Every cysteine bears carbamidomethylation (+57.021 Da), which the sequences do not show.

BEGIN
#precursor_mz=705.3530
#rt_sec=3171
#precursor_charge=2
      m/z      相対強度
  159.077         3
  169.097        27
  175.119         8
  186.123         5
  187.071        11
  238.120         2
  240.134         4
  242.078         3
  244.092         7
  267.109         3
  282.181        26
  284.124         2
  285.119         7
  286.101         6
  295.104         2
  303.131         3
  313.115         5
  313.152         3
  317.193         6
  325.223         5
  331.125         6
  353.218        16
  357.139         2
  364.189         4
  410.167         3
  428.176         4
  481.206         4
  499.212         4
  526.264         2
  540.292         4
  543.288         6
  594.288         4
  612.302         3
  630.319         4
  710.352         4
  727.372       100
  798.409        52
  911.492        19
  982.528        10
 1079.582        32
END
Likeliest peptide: ADGSPALAPSPEAAR, 0.99
Modified residues: none
Formula: C59H96N18O22
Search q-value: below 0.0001
Protein: SGNH/GDSL hydrolase family protein (SPO0845, Q5LV57)
Residues: 281-295
Order not fixed by the main ion series: A1-D2, P11-E12
Assigned peaks: {"159.077": "a2", "169.097": "int PA", "175.119": "y1", "187.071": "b2", "244.092": "b3", "282.181": "int PAL", "303.131": "a4", "313.115": "b4-H2O", "313.152": "int GSPA", "317.193": "y3", "331.125": "b4", "353.218": "int PALA", "357.139": "int DGSP", "364.189": "y7^2", "410.167": "b5-H2O", "428.176": "b5", "481.206": "b6-H2O", "499.212": "b6", "526.264": "y5-NH3", "540.292": "y11^2", "543.288": "y5", "594.288": "b7-H2O", "612.302": "b7", "630.319": "y6", "710.352": "y7-NH3", "727.372": "y7", "798.409": "y8", "911.492": "y9", "982.528": "y10", "1079.582": "y11"}

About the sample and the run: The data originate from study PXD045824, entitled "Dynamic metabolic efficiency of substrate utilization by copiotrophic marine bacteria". The study's record names Alteromonas macleodii and Ruegeria pomeroyi DSS-3. Enzyme used for proteolysis: trypsin. What were the spectra measured on? Orbitrap Fusion.